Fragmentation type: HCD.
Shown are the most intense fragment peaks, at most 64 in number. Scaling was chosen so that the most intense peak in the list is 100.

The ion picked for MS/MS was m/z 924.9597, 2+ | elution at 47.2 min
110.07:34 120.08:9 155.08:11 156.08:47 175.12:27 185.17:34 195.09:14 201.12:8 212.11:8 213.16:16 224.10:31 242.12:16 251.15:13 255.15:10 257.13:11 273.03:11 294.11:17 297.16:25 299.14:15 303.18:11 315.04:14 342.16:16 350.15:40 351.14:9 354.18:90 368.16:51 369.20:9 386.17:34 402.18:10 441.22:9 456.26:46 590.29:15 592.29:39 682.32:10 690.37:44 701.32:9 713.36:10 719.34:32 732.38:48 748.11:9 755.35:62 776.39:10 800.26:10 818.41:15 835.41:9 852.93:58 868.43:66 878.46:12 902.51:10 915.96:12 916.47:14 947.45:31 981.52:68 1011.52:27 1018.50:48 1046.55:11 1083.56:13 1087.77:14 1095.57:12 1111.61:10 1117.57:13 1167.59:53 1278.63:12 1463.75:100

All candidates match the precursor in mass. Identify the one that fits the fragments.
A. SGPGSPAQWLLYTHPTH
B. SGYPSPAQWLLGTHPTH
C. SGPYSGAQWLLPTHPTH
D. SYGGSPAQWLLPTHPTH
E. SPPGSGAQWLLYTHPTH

Option A. Tally of matched b and y ions: 15 for A, 5 for B, 6 for C, 4 for D and 9 for E.

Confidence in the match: confident, 99%
Labelled peaks:
  110.07 H immonium
  155.08 GP internal
  156.08 y1
  212.11 GPG internal
  224.10 b3-18
  242.12 b3
  257.13 y2
  297.16 PAQ internal
  299.14 b4
  354.18 y3
  368.16 b5-18
  386.17 b5
  402.18 YTH internal
  592.29 y5
  682.32 b8
  732.38 y12^2
  755.35 y6
  852.93 y15^2
  868.43 y7
  915.96 precursor-18^2
  981.52 y8
  1167.59 y9
  1278.63 y10-17
  1463.75 y12